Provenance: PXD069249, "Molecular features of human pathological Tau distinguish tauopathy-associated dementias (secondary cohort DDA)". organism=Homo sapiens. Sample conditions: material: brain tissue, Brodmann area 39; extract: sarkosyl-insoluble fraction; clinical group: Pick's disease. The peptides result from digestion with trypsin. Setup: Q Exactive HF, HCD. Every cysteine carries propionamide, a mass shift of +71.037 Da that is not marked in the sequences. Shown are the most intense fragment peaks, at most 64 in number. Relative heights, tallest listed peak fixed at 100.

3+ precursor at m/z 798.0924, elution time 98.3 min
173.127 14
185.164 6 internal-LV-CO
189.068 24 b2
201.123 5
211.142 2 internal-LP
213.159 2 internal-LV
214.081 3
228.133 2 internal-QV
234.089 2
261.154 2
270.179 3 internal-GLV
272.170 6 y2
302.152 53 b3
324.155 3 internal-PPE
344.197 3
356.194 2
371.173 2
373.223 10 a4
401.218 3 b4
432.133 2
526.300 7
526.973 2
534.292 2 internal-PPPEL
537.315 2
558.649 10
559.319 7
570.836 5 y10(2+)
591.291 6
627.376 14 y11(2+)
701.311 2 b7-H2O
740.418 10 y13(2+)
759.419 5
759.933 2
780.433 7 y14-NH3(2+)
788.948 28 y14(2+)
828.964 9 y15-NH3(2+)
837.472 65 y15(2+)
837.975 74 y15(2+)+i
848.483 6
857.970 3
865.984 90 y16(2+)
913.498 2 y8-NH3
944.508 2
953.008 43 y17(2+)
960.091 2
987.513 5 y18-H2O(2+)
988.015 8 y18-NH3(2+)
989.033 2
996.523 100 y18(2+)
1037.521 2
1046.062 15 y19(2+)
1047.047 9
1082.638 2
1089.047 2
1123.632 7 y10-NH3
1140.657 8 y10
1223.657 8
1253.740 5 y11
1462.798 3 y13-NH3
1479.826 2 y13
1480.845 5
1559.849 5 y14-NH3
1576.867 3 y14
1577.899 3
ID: MGLVSCGPPPELPLAQVFGRPR - 99%
Molecular formula: C107H174N30O28S2; Theoretical neutral mass: 2391.2555 Da; Precursor mass error: -0.1 ppm; Explained intensity: 84%; Protein match: Brevican core protein (BCAN, Q96GW7); Observed mass: 2391.255 Da; Order not shown by the fragments: M1-G2, P10-E11, P13-R20, P21-R22